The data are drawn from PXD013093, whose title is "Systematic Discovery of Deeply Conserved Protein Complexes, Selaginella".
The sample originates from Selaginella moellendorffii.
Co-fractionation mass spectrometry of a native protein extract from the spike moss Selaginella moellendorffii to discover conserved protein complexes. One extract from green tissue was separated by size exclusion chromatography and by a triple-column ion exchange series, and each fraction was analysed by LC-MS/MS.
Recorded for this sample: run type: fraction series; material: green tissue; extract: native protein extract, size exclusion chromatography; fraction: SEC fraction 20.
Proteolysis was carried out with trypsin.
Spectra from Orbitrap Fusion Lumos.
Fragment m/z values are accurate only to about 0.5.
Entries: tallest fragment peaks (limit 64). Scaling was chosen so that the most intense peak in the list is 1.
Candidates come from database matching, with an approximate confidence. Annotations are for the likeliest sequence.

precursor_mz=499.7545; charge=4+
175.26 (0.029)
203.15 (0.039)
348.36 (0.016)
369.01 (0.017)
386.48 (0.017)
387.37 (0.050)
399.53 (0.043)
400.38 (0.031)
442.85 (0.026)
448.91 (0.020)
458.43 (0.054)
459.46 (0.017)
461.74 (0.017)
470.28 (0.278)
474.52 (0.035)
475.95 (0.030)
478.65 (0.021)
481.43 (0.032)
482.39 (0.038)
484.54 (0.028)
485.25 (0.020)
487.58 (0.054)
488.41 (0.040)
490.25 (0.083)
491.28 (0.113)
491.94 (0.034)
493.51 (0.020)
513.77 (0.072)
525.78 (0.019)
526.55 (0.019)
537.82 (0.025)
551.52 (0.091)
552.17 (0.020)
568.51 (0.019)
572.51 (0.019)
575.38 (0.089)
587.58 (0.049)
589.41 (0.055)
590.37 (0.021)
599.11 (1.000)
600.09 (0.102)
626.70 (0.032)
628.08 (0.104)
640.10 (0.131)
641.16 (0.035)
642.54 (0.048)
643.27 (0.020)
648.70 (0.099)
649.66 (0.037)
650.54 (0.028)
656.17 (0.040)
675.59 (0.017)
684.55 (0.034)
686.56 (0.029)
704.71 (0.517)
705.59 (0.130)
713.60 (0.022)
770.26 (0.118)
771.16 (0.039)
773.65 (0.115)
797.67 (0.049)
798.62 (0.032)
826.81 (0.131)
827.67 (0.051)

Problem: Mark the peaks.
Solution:
- y11 2+, 704.71
- y11 3+, 470.28
- y12 2+ +M, 770.26
- y13 2+ +L, 826.81
- y13 3+, 551.52
- y14 3+ +A, 575.38
- b2 +AM, 203.15
- b6, 589.41
- y9 2+ or y15 3+, 599.11
- b6 13C, 590.37

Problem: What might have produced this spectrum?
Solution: AMAALMPIFQFYGHDKR [0.99]

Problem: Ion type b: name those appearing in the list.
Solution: b2 and b6.

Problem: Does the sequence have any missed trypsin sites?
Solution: Yes: after K16 (1 in all).

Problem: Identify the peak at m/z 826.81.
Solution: That peak, m/z 826.81, is y13 2+: the last 13 residues (LMPIFQFYGHDKR), charge 2+.